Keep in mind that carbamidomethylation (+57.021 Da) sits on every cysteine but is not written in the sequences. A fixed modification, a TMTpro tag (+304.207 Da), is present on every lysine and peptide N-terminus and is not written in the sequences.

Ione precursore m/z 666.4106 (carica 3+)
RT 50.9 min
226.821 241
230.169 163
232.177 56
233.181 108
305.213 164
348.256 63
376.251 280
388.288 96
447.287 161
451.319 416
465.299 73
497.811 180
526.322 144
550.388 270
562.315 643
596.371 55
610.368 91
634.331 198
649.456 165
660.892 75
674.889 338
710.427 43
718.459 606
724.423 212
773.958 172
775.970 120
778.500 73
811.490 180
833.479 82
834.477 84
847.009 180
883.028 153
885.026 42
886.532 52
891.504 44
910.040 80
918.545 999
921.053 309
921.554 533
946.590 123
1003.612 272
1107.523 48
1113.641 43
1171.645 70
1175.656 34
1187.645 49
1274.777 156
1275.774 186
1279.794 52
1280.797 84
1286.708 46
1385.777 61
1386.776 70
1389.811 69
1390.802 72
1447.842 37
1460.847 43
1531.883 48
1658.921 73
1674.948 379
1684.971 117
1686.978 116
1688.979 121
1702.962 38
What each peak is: 451.319 -> y1 +K; 550.388 -> y2 +V; 649.456 -> y3 +V; 778.500 -> y4 +E; 946.590 -> y6 +PA; 1003.612 -> y7 +G; 718.459 -> y8^2 +K; 775.970 -> y9^2 +N[Deamidated]; 811.490 -> y10^2 +A; 376.251 -> b1 +A; 447.287 -> b2 +A; 562.315 -> b3 +N[Deamidated]; 497.811 -> b4^2 +K; 526.322 -> b5^2 +G; 610.368 -> b7^2 +PA; 674.889 -> b8^2 +E; 1447.842 -> b9 +V; 724.423 -> b9^2; 773.958 -> b10^2 +V; 348.256 -> a1; 305.213 -> cleaved tag
Shortlist:
#1 AAN[Deamidated]KGPAEVVK (high)
Modifications: deamidation on N3; Calculated monoisotopic mass: 1996.2139 Da; Share of listed intensity explained: 46%; Cleavages seen: 9 of 10; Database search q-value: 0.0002; Protein: Large ribosomal subunit protein bL21 (rplU, Q6MGS3); Position in protein: 137-147; Protein's organism: Bdellovibrio bacteriovorus; Precursor neutral mass: 1996.210 Da; Residues the ladder does not order: P6-A7

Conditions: The digestion used trypsin. Instrument | Orbitrap Fusion Lumos.